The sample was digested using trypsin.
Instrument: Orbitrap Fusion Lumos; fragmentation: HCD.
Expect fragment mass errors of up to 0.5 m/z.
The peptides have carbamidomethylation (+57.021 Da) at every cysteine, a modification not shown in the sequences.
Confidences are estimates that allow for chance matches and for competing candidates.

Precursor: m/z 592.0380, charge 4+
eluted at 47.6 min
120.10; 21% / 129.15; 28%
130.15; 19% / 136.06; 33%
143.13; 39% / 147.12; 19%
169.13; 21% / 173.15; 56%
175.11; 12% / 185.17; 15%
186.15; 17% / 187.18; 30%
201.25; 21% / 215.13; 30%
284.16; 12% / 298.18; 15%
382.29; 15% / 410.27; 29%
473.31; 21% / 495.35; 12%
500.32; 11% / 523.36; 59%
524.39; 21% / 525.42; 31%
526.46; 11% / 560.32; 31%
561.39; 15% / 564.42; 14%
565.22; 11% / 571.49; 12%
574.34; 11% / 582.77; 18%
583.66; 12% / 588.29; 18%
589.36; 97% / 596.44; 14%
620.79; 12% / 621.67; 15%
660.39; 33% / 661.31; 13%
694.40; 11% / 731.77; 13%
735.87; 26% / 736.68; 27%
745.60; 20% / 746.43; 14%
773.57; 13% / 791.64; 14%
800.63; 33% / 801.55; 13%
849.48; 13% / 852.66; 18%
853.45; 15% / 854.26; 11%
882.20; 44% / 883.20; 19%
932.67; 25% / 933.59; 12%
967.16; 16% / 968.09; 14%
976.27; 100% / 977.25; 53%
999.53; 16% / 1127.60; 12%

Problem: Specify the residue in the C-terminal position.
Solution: K, lysine.

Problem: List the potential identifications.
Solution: VDSISTYETELKNCHDNLVK
Conf.: 0.99

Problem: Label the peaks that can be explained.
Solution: {"y1-H2O": 129.15, "immonium Y": 136.06, "y1": 147.12, "a2": 187.18, "b2": 215.13, "b3-H2O": 284.16, "y4": 473.31, "y8++": 500.32, "y9++": 564.42, "y5": 588.29, "y10++": 620.79, "y12++": 735.87, "y13++": 800.63, "y14++": 882.20, "y15++": 932.67, "y16++": 976.27, "y8": 999.53, "y9": 1127.60}

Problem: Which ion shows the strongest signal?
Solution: For m/z 976.27, the assignment is y16++: the last 16 residues (STYETELKNCHDNLVK), charge 2+.

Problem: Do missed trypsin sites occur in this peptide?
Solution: 1, C-terminal to K12.